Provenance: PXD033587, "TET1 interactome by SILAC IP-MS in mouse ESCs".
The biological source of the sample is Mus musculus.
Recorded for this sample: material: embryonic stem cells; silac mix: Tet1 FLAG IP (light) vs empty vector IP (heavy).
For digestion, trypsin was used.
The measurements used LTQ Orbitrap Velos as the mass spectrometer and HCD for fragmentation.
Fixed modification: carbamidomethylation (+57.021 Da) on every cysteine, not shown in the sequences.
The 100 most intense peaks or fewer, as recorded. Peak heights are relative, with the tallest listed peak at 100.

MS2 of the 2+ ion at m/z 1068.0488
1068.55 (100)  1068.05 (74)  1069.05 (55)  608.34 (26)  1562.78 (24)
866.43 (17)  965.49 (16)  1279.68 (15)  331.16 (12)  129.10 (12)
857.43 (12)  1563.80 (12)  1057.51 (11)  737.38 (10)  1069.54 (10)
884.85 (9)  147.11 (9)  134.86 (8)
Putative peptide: KSDLEANVEALVEESNFLK
Confidence in the match: secure
Also possible: none close
Chemical formula: C93H151N23O34
Calculated monoisotopic mass: 2134.0794 Da
Precursor error: +1.7 ppm
Bonds covered: 9 of 18
Neutral mass: 2134.083 Da
Order not fixed by the main ion series: K1-D3, L4-E5, A6-V8, E9-A10, S15-L18
Peak annotations: 147.11 y1; 608.34 y5; 737.38 y6; 866.43 y7; 965.49 y8; 1562.78 y14; 331.16 b3; 857.43 b8; 1057.51 b10; 129.10 y1-H2O; 1068.05 p 2+; 1068.55 p 2+ isotope; 1069.05 p 2+ 2nd isotope